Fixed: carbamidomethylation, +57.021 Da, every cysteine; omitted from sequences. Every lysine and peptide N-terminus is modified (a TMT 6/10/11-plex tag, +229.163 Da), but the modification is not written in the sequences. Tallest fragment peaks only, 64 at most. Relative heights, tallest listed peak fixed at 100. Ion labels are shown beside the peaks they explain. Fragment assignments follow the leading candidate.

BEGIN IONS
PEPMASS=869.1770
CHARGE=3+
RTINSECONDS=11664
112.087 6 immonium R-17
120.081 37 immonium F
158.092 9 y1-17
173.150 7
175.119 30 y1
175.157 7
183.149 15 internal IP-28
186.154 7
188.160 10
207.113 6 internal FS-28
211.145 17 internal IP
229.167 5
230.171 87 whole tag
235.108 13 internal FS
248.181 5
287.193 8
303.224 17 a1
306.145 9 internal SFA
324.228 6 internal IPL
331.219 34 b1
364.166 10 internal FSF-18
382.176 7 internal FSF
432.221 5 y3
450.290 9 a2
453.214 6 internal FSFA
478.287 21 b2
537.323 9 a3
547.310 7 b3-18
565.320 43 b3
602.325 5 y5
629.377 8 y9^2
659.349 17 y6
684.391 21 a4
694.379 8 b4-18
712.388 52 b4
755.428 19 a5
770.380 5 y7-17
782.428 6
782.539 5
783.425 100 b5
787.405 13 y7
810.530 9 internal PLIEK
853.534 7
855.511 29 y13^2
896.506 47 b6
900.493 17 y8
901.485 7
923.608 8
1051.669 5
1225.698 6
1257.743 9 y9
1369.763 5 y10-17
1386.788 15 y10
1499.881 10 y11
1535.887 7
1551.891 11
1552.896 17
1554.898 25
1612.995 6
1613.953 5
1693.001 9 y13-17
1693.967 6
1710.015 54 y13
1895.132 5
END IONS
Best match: TFSFAIPLIEKLQGGLQER
Assignment confidence: 0.99
Chemical formula: C115[13C]8H199N27[15N]2O32
Error: +1.8 ppm
Intensity explained: 83%
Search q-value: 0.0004
Order not fixed by the main ion series: P7-L8, G15-L16, Q17-E18

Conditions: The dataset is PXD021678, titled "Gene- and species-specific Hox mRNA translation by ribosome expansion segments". The sample was taken from Mus musculus. Experimental condition: strain: C3H/10T1/2; material: cell lysate; extract: 4xS1m aptamer RNA pulldown, RNase A eluate. Proteolysis was carried out with trypsin. The peptide ions were fragmented by HCD; the mass spectrometer was LTQ Orbitrap Elite.